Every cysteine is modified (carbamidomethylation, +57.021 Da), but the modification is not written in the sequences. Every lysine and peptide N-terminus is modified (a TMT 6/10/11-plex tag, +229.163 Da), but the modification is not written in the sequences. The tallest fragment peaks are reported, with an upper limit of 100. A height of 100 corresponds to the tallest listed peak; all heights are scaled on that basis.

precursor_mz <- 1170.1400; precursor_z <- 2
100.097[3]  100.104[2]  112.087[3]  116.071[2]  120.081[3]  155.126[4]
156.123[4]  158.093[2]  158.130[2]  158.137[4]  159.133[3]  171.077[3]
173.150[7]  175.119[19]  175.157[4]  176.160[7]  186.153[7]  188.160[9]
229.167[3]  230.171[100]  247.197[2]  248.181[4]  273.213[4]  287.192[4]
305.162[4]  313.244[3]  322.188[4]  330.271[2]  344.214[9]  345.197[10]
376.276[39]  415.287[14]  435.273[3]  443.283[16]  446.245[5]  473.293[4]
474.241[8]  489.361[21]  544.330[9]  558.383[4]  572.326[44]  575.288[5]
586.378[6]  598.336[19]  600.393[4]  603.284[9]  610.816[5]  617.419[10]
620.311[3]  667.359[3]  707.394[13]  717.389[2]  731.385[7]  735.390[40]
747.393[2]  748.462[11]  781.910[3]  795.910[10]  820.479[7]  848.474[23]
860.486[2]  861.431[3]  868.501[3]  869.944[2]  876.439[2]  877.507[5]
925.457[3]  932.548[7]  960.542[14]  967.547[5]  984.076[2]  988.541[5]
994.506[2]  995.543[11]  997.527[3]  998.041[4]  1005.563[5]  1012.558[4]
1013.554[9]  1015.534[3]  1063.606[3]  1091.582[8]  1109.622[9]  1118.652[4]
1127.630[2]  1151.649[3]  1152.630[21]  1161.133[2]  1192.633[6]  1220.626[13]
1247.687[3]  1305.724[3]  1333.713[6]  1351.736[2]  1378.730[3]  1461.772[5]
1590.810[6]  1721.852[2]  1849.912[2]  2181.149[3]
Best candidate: DEEKMELQEMQLK selected as M+1 (0.90)
Chemical formula: C92[13C]12H175N20[15N]3O32S2; Monoisotopic mass: 2337.2529 Da; Share of listed intensity explained: 45%; Bond coverage: 12 of 12; Measured neutral mass: 2338.265 Da (M+1 peak); Order not shown by the fragments: none
Assigned peaks: 230.17 is cleaved tag, 345.20 is b1, 376.28 is y1, 446.25 is a2, 474.24 is b2, 489.36 is y2, 575.29 is a3, 600.39 is y3-NH3, 603.28 is b3, 610.82 is b6(2+), 617.42 is y3, 667.36 is b7(2+), 731.39 is b8(2+), 747.39 is internal-EEKM, 748.46 is y4, 795.91 is b9(2+), 861.43 is b10(2+), 868.50 is y10(2+), 877.51 is y5, 925.46 is b11(2+), 932.55 is a4, 960.54 is b4, 988.54 is y6-NH3, 1005.56 is y6, 1091.58 is b5, 1118.65 is y7, 1161.13 is precursor-NH3(2+), 1192.63 is a6, 1220.63 is b6, 1247.69 is y8, 1333.71 is b7, 1378.73 is y9, 1461.77 is b8, 1590.81 is b9, 1721.85 is b10, 1849.91 is b11

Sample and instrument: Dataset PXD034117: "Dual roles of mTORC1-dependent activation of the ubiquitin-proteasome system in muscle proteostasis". The analysed material came from Mus musculus. Conditions of this sample: material: skeletal muscle. For digestion, trypsin was used. Which instrument? Q Exactive HF.